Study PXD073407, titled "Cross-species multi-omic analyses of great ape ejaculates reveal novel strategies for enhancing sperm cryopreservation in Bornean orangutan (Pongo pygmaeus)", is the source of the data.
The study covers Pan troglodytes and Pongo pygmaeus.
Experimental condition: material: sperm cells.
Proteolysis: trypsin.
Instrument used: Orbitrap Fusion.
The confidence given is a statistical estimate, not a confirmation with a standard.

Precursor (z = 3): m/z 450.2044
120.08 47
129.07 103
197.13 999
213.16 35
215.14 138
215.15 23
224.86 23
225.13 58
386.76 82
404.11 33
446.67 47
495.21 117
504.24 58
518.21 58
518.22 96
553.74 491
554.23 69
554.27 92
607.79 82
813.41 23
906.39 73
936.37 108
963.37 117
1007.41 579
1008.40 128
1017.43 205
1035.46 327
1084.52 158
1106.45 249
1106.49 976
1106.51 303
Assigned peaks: no assignments
Suggested sequence: none found
Neutral mass: 1347.591 Da